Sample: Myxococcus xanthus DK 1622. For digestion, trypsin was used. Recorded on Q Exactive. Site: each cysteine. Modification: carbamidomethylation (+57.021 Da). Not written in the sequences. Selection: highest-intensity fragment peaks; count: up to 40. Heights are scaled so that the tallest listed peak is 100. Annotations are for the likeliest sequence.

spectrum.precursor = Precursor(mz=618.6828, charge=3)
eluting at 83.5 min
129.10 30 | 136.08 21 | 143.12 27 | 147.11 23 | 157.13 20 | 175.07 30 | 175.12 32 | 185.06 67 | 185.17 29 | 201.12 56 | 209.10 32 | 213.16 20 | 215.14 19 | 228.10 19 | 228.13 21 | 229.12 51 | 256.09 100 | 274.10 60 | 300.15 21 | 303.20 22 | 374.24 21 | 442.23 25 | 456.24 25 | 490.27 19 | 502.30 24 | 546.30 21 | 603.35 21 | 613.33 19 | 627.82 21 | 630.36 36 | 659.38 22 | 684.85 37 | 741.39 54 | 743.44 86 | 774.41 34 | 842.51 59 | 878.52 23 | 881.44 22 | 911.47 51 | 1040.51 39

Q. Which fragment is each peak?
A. 129.10 [y1-H2O], 147.11 [y1], 201.12 [a2], 228.13 [int AGV], 229.12 [b2], 300.15 [b3], 303.20 [y3], 374.24 [y4], 442.23 [b5], 502.30 [y5], 613.33 [y6-NH3], 630.36 [y6], 743.44 [y7], 842.51 [y8], 881.44 [b10-H2O]

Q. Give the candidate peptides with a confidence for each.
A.
#1 VEAAAVEGATLVLQQAGVK 99%
Looks chimeric with: DSAVLNTLEHDINLSGR [z=3] - 175.12 [y1], 274.10 [b3], 546.30 [y5], 659.38 [y6], 774.41 [y7], 911.47 [y8], 1040.51 [y9]